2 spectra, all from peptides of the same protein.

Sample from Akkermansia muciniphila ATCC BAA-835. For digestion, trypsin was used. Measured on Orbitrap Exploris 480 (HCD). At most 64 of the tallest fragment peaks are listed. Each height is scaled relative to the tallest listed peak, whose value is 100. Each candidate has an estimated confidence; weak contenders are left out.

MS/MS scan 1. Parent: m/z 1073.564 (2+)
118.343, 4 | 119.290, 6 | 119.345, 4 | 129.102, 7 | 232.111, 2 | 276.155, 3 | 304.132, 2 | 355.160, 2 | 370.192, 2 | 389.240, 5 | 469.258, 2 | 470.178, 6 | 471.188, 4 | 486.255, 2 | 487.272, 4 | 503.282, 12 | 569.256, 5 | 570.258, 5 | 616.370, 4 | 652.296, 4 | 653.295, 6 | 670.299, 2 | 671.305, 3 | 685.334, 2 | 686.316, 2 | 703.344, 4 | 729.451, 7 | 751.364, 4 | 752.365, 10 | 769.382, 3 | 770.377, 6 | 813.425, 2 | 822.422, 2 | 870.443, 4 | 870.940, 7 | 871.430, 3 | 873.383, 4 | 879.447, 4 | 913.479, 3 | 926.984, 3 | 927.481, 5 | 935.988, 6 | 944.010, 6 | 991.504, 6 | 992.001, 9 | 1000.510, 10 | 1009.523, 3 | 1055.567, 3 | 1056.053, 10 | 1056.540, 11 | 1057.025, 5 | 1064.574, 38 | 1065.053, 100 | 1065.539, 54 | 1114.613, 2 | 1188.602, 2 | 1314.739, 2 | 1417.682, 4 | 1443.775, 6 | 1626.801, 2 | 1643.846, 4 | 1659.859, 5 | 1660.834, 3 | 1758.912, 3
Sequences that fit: {"QMKVTDETVRNDLINLEK": "99%"}
What each peak is:
118.343, 4 (?) | 119.290, 6 (?) | 119.345, 4 (?) | 129.102, 7 (y1-H2O) | 232.111, 2 (a2) | 276.155, 3 (y2) | 304.132, 2 (?) | 355.160, 2 (?) | 370.192, 2 (b3-H2O) | 389.240, 5 (y3) | 469.258, 2 (b4-H2O) | 470.178, 6 (?) | 471.188, 4 (?) | 486.255, 2 (y4-NH3) | 487.272, 4 (b4) | 503.282, 12 (y4) | 569.256, 5 (?) | 570.258, 5 (?) | 616.370, 4 (y5) | 652.296, 4 (?) | 653.295, 6 (?) | 670.299, 2 (?) | 671.305, 3 (?) | 685.334, 2 (b6-H2O) | 686.316, 2 (b6-NH3) | 703.344, 4 (b6) | 729.451, 7 (y6) | 751.364, 4 (?) | 752.365, 10 (?) | 769.382, 3 (?) | 770.377, 6 (?) | 813.425, 2 (b14-H2O 2+) | 822.422, 2 (b14 2+) | 870.443, 4 (b15-H2O 2+) | 870.940, 7 (b15-NH3 2+) | 871.430, 3 (?) | 873.383, 4 (?) | 879.447, 4 (b15 2+) | 913.479, 3 (?) | 926.984, 3 (b16-H2O 2+) | 927.481, 5 (b16-NH3 2+) | 935.988, 6 (b16 2+) | 944.010, 6 (y16 2+) | 991.504, 6 (b17-H2O 2+) | 992.001, 9 (b17-NH3 2+) | 1000.510, 10 (b17 2+) | 1009.523, 3 (y17 2+) | 1055.567, 3 (?) | 1056.053, 10 (?) | 1056.540, 11 (?) | 1057.025, 5 (?) | 1064.574, 38 (?) | 1065.053, 100 (prec-NH3 2+) | 1065.539, 54 (?) | 1114.613, 2 (y9) | 1188.602, 2 (b10) | 1314.739, 2 (y11) | 1417.682, 4 (b12) | 1443.775, 6 (y12) | 1626.801, 2 (b14-NH3) | 1643.846, 4 (b14) | 1659.859, 5 (y14) | 1660.834, 3 (?) | 1758.912, 3 (y15)

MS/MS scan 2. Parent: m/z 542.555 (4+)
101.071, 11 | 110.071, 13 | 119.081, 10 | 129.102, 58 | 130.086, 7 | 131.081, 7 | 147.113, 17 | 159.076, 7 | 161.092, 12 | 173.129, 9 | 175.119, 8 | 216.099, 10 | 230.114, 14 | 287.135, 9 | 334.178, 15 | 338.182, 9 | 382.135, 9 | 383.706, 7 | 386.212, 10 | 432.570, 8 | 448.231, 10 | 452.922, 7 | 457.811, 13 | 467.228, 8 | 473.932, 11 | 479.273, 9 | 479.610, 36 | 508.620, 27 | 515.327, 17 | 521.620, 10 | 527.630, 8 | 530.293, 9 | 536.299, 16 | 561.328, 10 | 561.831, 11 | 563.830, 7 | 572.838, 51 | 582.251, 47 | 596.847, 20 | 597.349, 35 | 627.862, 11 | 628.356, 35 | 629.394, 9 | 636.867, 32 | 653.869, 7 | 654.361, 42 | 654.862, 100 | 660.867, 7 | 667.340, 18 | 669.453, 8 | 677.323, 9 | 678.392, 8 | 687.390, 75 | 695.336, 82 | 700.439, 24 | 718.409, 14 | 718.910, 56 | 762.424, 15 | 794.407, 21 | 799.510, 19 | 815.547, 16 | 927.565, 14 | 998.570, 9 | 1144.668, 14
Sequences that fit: {"SLHEDIVTQDDVSIRIAKK": "90%"}
What each peak is:
101.071, 11 (immonium Q) | 110.071, 13 (immonium H) | 119.081, 10 (?) | 129.102, 58 (y1-H2O) | 130.086, 7 (y1-NH3) | 131.081, 7 (?) | 147.113, 17 (y1) | 159.076, 7 (?) | 161.092, 12 (?) | 173.129, 9 (a2) | 175.119, 8 (?) | 216.099, 10 (?) | 230.114, 14 (int. TQ) | 287.135, 9 (?) | 334.178, 15 (?) | 338.182, 9 (b3) | 382.135, 9 (int. HED) | 383.706, 7 (?) | 386.212, 10 (?) | 432.570, 8 (?) | 448.231, 10 (b8 2+) | 452.922, 7 (?) | 457.811, 13 (y8 2+) | 467.228, 8 (b4) | 473.932, 11 (?) | 479.273, 9 (?) | 479.610, 36 (?) | 508.620, 27 (?) | 515.327, 17 (y9 2+) | 521.620, 10 (?) | 527.630, 8 (?) | 530.293, 9 (?) | 536.299, 16 (?) | 561.328, 10 (?) | 561.831, 11 (?) | 563.830, 7 (y10-H2O 2+) | 572.838, 51 (y10 2+) | 582.251, 47 (b5) | 596.847, 20 (?) | 597.349, 35 (?) | 627.862, 11 (y11-H2O 2+) | 628.356, 35 (y11-NH3 2+) | 629.394, 9 (?) | 636.867, 32 (y11 2+) | 653.869, 7 (?) | 654.361, 42 (?) | 654.862, 100 (?) | 660.867, 7 (?) | 667.340, 18 (a6) | 669.453, 8 (?) | 677.323, 9 (b6-H2O) | 678.392, 8 (y12-H2O 2+) | 687.390, 75 (y12 2+) | 695.336, 82 (b6) | 700.439, 24 (?) | 718.409, 14 (?) | 718.910, 56 (?) | 762.424, 15 (?) | 794.407, 21 (b7) | 799.510, 19 (?) | 815.547, 16 (y7) | 927.565, 14 (?) | 998.570, 9 (?) | 1144.668, 14 (y10)
Another precursor seems to contribute: SAGAVAINAIAK (2+), giving 159.076 is b2, 216.099 is b3, 287.135 is b4, 629.394 is y6, 700.439 is y7, 927.565 is y10

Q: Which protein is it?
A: Transcriptional regulator, DeoR family (Amuc_0468, B2UNT6).

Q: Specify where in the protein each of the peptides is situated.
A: QMKVTDETVRNDLINLEK (29-46), SLHEDIVTQDDVSIRIAKK (64-82).

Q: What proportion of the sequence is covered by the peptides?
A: The protein has 249 residues and they cover 37 of them (15%).